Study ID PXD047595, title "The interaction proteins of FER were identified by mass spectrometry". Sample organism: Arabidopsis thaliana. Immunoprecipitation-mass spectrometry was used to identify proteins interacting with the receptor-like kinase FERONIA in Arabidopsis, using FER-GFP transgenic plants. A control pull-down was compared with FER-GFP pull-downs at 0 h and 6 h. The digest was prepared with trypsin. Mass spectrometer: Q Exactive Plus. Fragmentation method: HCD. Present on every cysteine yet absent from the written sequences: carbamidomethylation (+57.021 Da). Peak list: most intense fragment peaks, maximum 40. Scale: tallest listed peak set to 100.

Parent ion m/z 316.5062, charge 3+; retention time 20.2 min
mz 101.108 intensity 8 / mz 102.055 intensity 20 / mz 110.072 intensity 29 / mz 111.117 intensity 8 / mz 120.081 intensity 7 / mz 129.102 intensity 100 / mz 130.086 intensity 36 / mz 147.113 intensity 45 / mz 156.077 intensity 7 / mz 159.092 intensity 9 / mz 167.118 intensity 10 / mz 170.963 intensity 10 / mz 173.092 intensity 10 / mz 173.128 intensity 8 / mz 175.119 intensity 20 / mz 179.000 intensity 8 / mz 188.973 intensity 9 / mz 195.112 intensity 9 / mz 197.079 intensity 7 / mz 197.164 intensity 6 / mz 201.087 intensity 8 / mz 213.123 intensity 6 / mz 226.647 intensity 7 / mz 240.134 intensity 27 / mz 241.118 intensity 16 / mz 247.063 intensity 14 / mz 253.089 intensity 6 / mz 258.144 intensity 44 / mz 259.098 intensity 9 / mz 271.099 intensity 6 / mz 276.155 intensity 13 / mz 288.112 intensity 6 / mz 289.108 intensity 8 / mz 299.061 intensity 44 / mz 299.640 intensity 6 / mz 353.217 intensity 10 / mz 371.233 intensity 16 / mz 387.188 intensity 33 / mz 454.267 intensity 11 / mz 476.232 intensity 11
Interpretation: KELTAEEK
How sure: 0.98
Other contenders: none
Modifications: none
Calculated mass: 946.4971 Da
Precursor mass error: -0.4 ppm
Matched intensity: 61%
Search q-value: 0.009
Observed mass: 946.497 Da
Order taken from the database: K1-E2, A5-E6
Peaks accounted for:
mz 101.108 intensity 8 = a1 / mz 102.055 intensity 20 = imm. E / mz 110.072 intensity 29 = none / mz 111.117 intensity 8 = none / mz 120.081 intensity 7 = none / mz 129.102 intensity 100 = y1-H2O / mz 130.086 intensity 36 = y1-NH3 / mz 147.113 intensity 45 = y1 / mz 156.077 intensity 7 = none / mz 159.092 intensity 9 = none / mz 167.118 intensity 10 = none / mz 170.963 intensity 10 = none / mz 173.092 intensity 10 = internal TA / mz 173.128 intensity 8 = none / mz 175.119 intensity 20 = none / mz 179.000 intensity 8 = none / mz 188.973 intensity 9 = none / mz 195.112 intensity 9 = none / mz 197.079 intensity 7 = none / mz 197.164 intensity 6 = none / mz 201.087 intensity 8 = internal AE / mz 213.123 intensity 6 = none / mz 226.647 intensity 7 = none / mz 240.134 intensity 27 = b2-H2O / mz 241.118 intensity 16 = b2-NH3 / mz 247.063 intensity 14 = none / mz 253.089 intensity 6 = none / mz 258.144 intensity 44 = b2 / mz 259.098 intensity 9 = none / mz 271.099 intensity 6 = none / mz 276.155 intensity 13 = y2 / mz 288.112 intensity 6 = none / mz 289.108 intensity 8 = none / mz 299.061 intensity 44 = none / mz 299.640 intensity 6 = none / mz 353.217 intensity 10 = b3-H2O / mz 371.233 intensity 16 = b3 / mz 387.188 intensity 33 = y3-H2O / mz 454.267 intensity 11 = b4-H2O / mz 476.232 intensity 11 = y4